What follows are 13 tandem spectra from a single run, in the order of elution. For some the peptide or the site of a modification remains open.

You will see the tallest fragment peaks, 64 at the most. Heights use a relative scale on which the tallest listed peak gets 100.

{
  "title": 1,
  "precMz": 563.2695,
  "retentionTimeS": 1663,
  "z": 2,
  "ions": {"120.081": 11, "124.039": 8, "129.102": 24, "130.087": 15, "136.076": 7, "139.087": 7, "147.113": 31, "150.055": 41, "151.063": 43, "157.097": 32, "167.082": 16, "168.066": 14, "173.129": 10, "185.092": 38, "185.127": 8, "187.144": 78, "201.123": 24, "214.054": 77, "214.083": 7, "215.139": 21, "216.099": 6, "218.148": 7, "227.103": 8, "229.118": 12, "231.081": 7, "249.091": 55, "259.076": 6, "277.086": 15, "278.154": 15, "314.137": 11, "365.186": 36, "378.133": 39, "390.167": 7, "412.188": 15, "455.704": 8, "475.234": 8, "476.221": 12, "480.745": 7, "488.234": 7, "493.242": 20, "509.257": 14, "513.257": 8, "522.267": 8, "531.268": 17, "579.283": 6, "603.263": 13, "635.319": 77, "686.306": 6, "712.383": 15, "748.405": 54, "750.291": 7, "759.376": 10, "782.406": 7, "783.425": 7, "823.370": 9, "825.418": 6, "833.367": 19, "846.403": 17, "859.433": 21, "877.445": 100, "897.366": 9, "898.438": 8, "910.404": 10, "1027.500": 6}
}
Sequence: TM[+15.9949]ELAAQSMK (99%)
Theoretical neutral mass: 1124.5206 Da
Error: +3.4 ppm
Neutral mass: 1124.524 Da
Marked peaks: y1-H2O at 129.10; y1-NH3 at 130.09; y1 at 147.11; b2-CH4SO at 185.09; b2-H2O at 231.08; b2 at 249.09; y2 at 278.15; b3-CH4SO at 314.14; y3 at 365.19; b3 at 378.13; int(M[+15.9949]EL) at 390.17; y4-H2O at 475.23; y4-NH3 at 476.22; y4 at 493.24; p-CH4SO²⁺ at 531.27; y6 at 635.32; y7 at 748.41; y8-H2O at 859.43; y8 at 877.45

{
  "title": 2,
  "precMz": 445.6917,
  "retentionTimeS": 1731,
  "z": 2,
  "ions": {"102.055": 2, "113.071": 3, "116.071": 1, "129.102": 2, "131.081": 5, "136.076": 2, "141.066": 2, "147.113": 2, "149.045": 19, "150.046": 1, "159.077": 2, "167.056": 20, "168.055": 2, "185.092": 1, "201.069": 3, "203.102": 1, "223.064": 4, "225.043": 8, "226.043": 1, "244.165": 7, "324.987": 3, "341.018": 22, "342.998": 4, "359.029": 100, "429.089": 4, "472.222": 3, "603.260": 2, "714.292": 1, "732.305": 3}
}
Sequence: GTEMC[+125.0477]PK (90%)
Neutral mass: 889.369 Da
Marked peaks: immonium E at 102.06; y1-H2O at 129.10; a2 at 131.08; b2-H2O at 141.07; y1 at 147.11; b2 at 159.08; y2 at 244.17; y3 at 472.22; y4 at 603.26; y5-H2O at 714.29; y5 at 732.31

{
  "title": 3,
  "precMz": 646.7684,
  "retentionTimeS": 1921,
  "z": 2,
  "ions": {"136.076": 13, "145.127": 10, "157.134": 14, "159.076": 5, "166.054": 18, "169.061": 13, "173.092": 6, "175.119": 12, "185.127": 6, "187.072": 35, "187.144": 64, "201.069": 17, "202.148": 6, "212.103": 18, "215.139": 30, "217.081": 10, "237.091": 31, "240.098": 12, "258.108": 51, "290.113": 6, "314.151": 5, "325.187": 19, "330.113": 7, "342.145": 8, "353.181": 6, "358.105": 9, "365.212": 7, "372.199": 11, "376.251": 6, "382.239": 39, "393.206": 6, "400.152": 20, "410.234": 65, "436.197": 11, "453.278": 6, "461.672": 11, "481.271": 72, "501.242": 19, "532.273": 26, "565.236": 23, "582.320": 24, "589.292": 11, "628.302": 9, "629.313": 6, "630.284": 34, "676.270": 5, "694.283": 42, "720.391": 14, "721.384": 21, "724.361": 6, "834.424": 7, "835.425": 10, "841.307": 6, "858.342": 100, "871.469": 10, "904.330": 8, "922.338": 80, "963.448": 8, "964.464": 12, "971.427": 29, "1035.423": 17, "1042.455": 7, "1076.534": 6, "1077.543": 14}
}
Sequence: EGALC[+125.0477]EENM[+15.9949]R (90%)
Neutral mass: 1291.522 Da
Marked peaks: a2 at 159.08; b2-H2O at 169.06; y1 at 175.12; b2 at 187.07; b3-H2O at 240.10; b3 at 258.11; b4-H2O at 353.18; y3-CH4SO at 372.20; y3 at 436.20; y6²⁺ at 461.67; y4-CH4SO at 501.24; y4 at 565.24; y5-CH4SO at 630.28; y5-H2O at 676.27; y5 at 694.28; y6-CH4SO at 858.34; y6-H2O at 904.33; y6 at 922.34; y7-CH4SO at 971.43; y7 at 1035.42

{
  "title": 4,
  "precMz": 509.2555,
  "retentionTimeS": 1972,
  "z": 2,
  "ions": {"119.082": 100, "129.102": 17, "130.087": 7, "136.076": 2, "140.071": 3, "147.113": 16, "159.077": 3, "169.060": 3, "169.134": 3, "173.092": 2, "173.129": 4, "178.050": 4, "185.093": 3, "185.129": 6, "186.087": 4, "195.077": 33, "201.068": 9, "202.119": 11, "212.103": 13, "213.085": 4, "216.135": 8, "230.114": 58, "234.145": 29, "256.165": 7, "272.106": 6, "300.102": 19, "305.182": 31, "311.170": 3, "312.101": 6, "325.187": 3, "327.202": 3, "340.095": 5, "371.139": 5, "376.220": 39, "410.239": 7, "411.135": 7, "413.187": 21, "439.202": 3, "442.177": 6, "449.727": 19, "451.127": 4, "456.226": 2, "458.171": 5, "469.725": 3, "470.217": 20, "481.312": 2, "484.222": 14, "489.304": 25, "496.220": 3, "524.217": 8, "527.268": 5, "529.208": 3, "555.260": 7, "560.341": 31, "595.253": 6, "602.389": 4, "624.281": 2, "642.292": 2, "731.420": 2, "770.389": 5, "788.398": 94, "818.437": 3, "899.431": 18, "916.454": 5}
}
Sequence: TQC[+125.0477]ALAASK (90%)
Neutral mass: 1016.496 Da
Marked peaks: y1-H2O at 129.10; y1-NH3 at 130.09; y1 at 147.11; int(AS) at 159.08; int(AL) at 185.13; a2 at 202.12; b2-H2O at 212.10; b2-NH3 at 213.09; y2-H2O at 216.14; b2 at 230.11; y2 at 234.15; int(ALA) at 256.17; int(C[+125.0477]A-CO) at 272.11; int(C[+125.0477]A) at 300.10; y3 at 305.18; int(ALAA) at 327.20; y4 at 376.22; int(C[+125.0477]AL) at 413.19; y8-H2O²⁺ at 449.73; b3 at 458.17; int(C[+125.0477]ALA) at 484.22; y5 at 489.30; b4 at 529.21; y6 at 560.34; b5-H2O at 624.28; b5 at 642.29; y7-H2O at 770.39; y7 at 788.40; y8-NH3 at 899.43; y8 at 916.45

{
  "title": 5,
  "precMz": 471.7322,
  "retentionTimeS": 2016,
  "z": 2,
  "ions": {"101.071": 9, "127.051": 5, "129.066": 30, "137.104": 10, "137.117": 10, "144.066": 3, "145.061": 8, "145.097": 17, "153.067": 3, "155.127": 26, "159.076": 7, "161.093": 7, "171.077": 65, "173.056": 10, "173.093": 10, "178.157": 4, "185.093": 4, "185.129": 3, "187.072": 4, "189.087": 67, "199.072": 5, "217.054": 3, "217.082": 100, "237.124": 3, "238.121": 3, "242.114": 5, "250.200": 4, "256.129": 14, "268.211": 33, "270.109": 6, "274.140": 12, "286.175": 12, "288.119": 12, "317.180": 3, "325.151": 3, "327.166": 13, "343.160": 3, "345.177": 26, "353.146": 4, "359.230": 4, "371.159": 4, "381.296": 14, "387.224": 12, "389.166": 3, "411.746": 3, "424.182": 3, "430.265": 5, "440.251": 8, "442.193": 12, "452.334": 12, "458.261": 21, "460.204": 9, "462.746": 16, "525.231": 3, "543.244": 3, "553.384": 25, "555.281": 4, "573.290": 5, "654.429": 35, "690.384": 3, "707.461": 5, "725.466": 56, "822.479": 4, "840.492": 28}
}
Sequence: TSAEFLM[+15.9949]K (70%)
Neutral mass: 941.450 Da
Marked peaks: a2 at 161.09; b2-H2O at 171.08; b2 at 189.09; b3-H2O at 242.11; b4-H2O at 371.16; b4 at 389.17; y6-CH4SO at 690.38

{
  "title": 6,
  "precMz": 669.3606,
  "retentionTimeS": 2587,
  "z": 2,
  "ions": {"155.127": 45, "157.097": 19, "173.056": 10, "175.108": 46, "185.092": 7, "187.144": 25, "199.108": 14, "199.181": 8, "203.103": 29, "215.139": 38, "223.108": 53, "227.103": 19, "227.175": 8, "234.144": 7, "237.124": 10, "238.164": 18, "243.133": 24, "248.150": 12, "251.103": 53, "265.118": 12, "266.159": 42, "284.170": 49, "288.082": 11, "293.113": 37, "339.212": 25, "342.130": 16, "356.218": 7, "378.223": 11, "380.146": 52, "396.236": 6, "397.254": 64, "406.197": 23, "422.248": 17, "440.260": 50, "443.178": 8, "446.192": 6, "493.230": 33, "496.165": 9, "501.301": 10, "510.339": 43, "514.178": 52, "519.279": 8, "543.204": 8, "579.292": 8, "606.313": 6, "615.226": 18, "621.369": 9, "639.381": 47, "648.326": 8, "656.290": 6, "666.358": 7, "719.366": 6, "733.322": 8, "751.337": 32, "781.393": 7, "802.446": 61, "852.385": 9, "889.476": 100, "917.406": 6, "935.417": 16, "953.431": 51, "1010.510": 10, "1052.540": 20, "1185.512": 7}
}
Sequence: TLIYQM[+15.9949]APAVSK (90%)
Theoretical neutral mass: 1336.7061 Da
Error: +0.4 ppm
Neutral mass: 1336.707 Da
Marked peaks: a2 at 187.14; b2 at 215.14; y2 at 234.14; y5 at 501.30; y7 at 719.37; y9 at 1010.51

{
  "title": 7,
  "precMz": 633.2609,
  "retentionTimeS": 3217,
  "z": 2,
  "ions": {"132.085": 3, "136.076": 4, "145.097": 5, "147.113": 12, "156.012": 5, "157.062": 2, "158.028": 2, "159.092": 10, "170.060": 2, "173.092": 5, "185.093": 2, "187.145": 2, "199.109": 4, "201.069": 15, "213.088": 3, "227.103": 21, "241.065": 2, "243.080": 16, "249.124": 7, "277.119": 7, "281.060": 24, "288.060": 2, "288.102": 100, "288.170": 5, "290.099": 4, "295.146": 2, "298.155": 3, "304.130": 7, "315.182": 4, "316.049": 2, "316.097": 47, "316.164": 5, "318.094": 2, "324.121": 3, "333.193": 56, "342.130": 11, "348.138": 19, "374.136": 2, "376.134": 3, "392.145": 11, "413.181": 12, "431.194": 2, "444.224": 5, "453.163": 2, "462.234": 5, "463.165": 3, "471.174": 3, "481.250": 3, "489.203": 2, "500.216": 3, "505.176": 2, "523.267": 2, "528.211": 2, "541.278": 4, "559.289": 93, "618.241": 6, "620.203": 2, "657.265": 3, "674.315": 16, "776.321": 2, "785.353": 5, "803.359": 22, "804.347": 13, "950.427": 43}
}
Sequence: SC[+125.0477]FEDPEWK (90%)
Neutral mass: 1264.507 Da
Marked peaks: y1 at 147.11; immonium W at 159.09; int(DP-CO) at 185.09; int(PE-CO) at 199.11; int(DP) at 213.09; int(PE) at 227.10; int(FE-CO) at 249.12; int(FE) at 277.12; a2 at 288.10; y2-H2O at 315.18; b2 at 316.10; y2-NH3 at 316.16; int(EDP-H2O) at 324.12; y2 at 333.19; int(EDP) at 342.13; int(C[+125.0477]F-CO) at 348.14; int(FED-H2O) at 374.14; int(C[+125.0477]F) at 376.13; int(FED) at 392.15; int(PEW) at 413.18; y3-H2O at 444.22; y3 at 462.23; b3 at 463.17; int(EDPE) at 471.17; int(FEDP) at 489.20; int(C[+125.0477]FE) at 505.18; int(DPEW) at 528.21; y4-H2O at 541.28; y4 at 559.29; int(C[+125.0477]FED) at 620.20; y5 at 674.32; y6-H2O at 785.35; y6 at 803.36; y7 at 950.43

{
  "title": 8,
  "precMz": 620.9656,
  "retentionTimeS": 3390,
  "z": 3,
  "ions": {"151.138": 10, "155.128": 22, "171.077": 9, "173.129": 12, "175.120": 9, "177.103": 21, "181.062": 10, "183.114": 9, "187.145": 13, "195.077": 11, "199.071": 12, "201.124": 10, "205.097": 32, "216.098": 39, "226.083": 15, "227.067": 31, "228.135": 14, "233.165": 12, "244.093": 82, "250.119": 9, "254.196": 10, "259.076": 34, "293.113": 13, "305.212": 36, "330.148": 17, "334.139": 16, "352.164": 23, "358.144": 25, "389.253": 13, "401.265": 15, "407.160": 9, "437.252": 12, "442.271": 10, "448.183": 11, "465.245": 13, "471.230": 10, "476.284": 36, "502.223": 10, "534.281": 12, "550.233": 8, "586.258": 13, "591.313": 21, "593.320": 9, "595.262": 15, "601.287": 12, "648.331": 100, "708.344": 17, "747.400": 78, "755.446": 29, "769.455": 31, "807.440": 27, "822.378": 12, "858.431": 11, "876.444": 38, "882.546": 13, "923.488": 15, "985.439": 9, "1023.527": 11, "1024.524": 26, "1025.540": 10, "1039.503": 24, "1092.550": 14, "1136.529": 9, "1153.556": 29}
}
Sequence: DQFGFINYEVGDSK[+114.0429]K (90%); or DQFGFINYEVGDSKK[+114.0429] (5%)
Localization is not certain.
Theoretical neutral mass: 1859.8690 Da
Error: +3.2 ppm
Neutral mass: 1859.875 Da
Marked peaks for the first candidate: int(FG-CO) at 177.10; int(FG) at 205.10; a2 at 216.10; b2-H2O at 226.08; b2-NH3 at 227.07; int(IN) at 228.14; b2 at 244.09; int(YE) at 293.11; int(FGF) at 352.16; y2 at 389.25; int(NYE) at 407.16; b4 at 448.18; y3 at 476.28; int(GDSK[+114.0429]) at 502.22; y4 at 591.31; b5 at 595.26; y5 at 648.33; b6 at 708.34; y6 at 747.40; b7 at 822.38; y7-H2O at 858.43; y7 at 876.44; b8 at 985.44; y8 at 1039.50; y9-NH3 at 1136.53; y9 at 1153.56

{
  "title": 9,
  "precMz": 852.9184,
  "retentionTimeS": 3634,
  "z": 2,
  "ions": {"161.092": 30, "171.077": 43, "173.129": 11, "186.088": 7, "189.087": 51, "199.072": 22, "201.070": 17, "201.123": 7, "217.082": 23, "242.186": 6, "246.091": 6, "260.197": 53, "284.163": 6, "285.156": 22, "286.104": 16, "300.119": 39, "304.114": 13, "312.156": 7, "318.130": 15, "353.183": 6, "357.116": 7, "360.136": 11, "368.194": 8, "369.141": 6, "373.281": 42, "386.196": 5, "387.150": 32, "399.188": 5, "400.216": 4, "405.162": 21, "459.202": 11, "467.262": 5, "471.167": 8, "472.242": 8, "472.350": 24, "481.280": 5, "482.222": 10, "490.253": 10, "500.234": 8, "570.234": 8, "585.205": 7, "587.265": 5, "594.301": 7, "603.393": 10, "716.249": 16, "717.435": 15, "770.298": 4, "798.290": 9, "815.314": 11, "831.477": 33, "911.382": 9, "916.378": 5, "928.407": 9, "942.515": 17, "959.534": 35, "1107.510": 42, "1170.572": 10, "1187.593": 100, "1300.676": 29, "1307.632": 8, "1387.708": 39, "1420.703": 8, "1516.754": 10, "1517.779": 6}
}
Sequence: TSESLC[+125.0477]QNNMVILK (90%)
Neutral mass: 1703.822 Da
Marked peaks: a2 at 161.09; b2-H2O at 171.08; int(SL-CO) at 173.13; b2 at 189.09; int(SE-H2O) at 199.07; int(SL) at 201.12; int(SE) at 217.08; y2-H2O at 242.19; int(NM) at 246.09; y2 at 260.20; int(SES-H2O) at 286.10; b3-H2O at 300.12; int(SES) at 304.11; b3 at 318.13; int(NNM) at 360.14; y3 at 373.28; b4-H2O at 387.15; b4 at 405.16; int(NNMV) at 459.20; int(C[+125.0477]QN) at 471.17; y4 at 472.35; b5-H2O at 500.23; int(C[+125.0477]QNN) at 585.21; y9²⁺ at 594.30; y5 at 603.39; y6 at 717.44; y7 at 831.48; y8-NH3 at 942.52; y8 at 959.53; y9-NH3 at 1170.57; y9 at 1187.59; y10 at 1300.68; y11 at 1387.71; y12 at 1516.75

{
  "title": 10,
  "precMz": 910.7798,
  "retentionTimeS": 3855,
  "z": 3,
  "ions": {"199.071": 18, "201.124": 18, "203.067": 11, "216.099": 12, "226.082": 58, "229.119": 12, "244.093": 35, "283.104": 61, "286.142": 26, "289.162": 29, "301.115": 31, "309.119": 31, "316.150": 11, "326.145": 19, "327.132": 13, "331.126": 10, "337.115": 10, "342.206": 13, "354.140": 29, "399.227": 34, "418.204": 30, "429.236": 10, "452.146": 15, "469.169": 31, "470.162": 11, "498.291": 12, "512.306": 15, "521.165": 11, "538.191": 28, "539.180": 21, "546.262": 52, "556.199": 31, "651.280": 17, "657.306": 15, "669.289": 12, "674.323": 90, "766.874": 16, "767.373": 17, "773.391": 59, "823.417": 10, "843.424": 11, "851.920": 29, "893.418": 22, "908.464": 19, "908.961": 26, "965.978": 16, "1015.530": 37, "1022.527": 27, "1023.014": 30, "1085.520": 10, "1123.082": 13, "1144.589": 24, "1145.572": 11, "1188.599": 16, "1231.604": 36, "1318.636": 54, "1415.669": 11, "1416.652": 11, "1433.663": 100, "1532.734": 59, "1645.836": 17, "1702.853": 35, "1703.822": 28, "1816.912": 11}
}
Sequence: ENGADSILDLGLVDSSEK[+114.0429]VQQENR (99%)
Theoretical neutral mass: 2729.3104 Da
Error: +2.6 ppm
Neutral mass: 2729.318 Da
Marked peaks: int(SI) at 201.12; int(DS) at 203.07; a2 at 216.10; b2-H2O at 226.08; int(LD) at 229.12; b2 at 244.09; b3-H2O at 283.10; int(DLG) at 286.14; y2 at 289.16; b3 at 301.12; int(DSI) at 316.15; int(GADS) at 331.13; int(ILD) at 342.21; b4-H2O at 354.14; int(LDLG) at 399.23; y3 at 418.20; int(DSIL) at 429.24; b5-H2O at 469.17; y4 at 546.26; b6-H2O at 556.20; b7-H2O at 669.29; y5 at 674.32; y12²⁺ at 766.87; y12²⁺ isotope at 767.37; y6 at 773.39; y13²⁺ at 823.42; y14²⁺ at 851.92; y15²⁺ at 908.46; y15²⁺ isotope at 908.96; y16²⁺ at 965.98; y7 at 1015.53; y17²⁺ at 1022.53; b11 at 1085.52; y9 at 1231.60; y10 at 1318.64; y11 at 1433.66; y12 at 1532.73; y14 at 1702.85

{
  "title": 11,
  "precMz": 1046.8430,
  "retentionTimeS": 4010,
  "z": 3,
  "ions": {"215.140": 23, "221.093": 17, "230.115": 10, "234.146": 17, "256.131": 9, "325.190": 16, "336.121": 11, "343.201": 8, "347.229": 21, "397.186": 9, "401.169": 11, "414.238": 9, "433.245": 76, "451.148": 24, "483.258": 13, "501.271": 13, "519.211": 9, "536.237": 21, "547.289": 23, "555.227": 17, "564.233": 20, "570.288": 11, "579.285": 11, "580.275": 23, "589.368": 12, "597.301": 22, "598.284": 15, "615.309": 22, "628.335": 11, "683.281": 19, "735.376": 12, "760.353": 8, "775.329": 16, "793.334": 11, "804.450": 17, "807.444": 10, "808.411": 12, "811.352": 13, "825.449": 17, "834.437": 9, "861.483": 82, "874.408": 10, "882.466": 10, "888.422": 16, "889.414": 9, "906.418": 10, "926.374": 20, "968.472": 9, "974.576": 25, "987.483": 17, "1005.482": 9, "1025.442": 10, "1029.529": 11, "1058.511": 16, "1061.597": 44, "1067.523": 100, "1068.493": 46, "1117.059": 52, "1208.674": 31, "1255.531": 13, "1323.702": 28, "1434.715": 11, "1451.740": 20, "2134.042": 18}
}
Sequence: GYDDLQTIVPTC[+125.0477]QQQDFSIGSQK[+114.0429]LSK (90%)
Neutral mass: 3137.507 Da
Marked peaks: int(TI) at 215.14; b2 at 221.09; int(QT) at 230.12; y2 at 234.15; int(LQT-H2O) at 325.19; b3 at 336.12; int(LQT) at 343.20; y3 at 347.23; b4 at 451.15; a5 at 536.24; int(PTC[+125.0477]Q) at 555.23; b5 at 564.23; y4 at 589.37; int(PTC[+125.0477]QQ) at 683.28; b7-H2O at 775.33; b7 at 793.33; y6 at 804.45; y7 at 861.48; b8-H2O at 888.42; b8-NH3 at 889.41; b8 at 906.42; y15²⁺ at 968.47; y8 at 974.58; b9-H2O at 987.48; b9 at 1005.48; y17-H2O²⁺ at 1058.51; y9 at 1061.60; y17²⁺ at 1067.52; y18²⁺ at 1117.06; y10 at 1208.67; y11 at 1323.70; y12-NH3 at 1434.72; y12 at 1451.74; y17 at 2134.04

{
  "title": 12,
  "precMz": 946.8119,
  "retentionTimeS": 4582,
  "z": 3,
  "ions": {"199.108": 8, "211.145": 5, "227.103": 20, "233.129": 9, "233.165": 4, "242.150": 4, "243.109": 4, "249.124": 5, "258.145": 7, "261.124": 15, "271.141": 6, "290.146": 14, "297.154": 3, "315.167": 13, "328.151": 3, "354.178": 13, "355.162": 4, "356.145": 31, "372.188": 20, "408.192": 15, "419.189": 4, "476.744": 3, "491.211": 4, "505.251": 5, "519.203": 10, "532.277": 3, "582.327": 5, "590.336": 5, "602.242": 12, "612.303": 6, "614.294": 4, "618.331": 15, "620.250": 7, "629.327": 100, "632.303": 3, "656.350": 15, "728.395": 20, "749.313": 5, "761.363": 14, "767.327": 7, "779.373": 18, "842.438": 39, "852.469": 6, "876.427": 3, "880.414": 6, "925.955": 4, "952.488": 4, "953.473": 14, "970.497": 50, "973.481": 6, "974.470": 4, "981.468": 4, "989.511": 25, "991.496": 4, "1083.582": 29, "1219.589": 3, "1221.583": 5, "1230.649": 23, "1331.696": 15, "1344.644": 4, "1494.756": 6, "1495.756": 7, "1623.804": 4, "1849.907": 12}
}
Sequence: EK[+114.0429]PYFPIPEEYTFIQNVPLEDR (99%)
Theoretical neutral mass: 2837.3912 Da
Error: +8.0 ppm
Neutral mass: 2837.414 Da
Marked peaks: int(PE-CO) at 199.11; int(PI) at 211.15; int(PE) at 227.10; int(PY-CO) at 233.13; int(IQ) at 242.15; int(QN) at 243.11; int(TF) at 249.12; int(PY) at 261.12; y2 at 290.15; y5²⁺ at 315.17; b2-H2O at 354.18; b2-NH3 at 355.16; int(PEE) at 356.15; b2 at 372.19; int(PYF) at 408.19; y3 at 419.19; y8-H2O²⁺ at 476.74; y4 at 532.28; y5-NH3 at 612.30; b4-H2O at 614.29; int(PYFPI) at 618.33; y5 at 629.33; b4 at 632.30; y6 at 728.40; b5-H2O at 761.36; int(PEEYTF) at 767.33; b5 at 779.37; y7 at 842.44; b6 at 876.43; b14-H2O²⁺ at 925.96; y8-H2O at 952.49; y8-NH3 at 953.47; y8 at 970.50; y16-NH3²⁺ at 973.48; b7 at 989.51; y9 at 1083.58; y10 at 1230.65; y11 at 1331.70; b10 at 1344.64; y12 at 1494.76; y12 isotope at 1495.76; y13 at 1623.80; y15 at 1849.91

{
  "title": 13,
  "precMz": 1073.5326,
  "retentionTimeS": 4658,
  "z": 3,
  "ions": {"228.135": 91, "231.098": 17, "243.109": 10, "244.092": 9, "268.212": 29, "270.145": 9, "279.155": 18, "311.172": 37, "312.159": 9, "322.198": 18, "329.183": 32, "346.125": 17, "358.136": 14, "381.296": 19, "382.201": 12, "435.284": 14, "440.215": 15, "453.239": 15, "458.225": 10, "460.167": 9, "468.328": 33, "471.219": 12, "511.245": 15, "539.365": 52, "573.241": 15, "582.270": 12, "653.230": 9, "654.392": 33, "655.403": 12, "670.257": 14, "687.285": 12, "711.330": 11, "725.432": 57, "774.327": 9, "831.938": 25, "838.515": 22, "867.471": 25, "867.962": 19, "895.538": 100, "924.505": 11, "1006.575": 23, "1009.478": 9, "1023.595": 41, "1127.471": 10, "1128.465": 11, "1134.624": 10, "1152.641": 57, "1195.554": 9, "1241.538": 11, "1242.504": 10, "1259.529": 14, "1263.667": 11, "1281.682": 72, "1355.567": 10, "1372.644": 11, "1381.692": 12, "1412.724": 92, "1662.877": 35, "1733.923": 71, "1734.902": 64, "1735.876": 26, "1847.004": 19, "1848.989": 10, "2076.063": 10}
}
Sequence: NLTEDNSQNQDLIAKM[+15.9949]EEQGLADASLLK[+114.0429] (90%)
Theoretical neutral mass: 3217.5409 Da
Error: +10.9 ppm
Neutral mass: 3217.576 Da
Marked peaks: b2 at 228.14; b3-H2O at 311.17; b3-NH3 at 312.16; b3 at 329.18; int(TED) at 346.13; int(NQD) at 358.14; b4-H2O at 440.22; b4 at 458.23; int(TEDN) at 460.17; int(NQDL) at 471.22; b5 at 573.24; b6-NH3 at 670.26; b6 at 687.29; b7 at 774.33; y14²⁺ at 831.94; b10-NH3 at 1127.47; b10-NH3 isotope at 1128.47; b11-NH3 at 1242.50; b11 at 1259.53; b12-NH3 at 1355.57; y24-NH3²⁺ at 1372.64

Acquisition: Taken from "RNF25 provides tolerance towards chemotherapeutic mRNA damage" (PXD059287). The material is from Homo sapiens. Experimental condition: strain: HAP1; material: cells; dose: 5 µM; time: 4 hours; extract: diGly (ubiquitin remnant) peptide enrichment. The sample was digested using trypsin. These are HCD spectra acquired on Q Exactive Plus.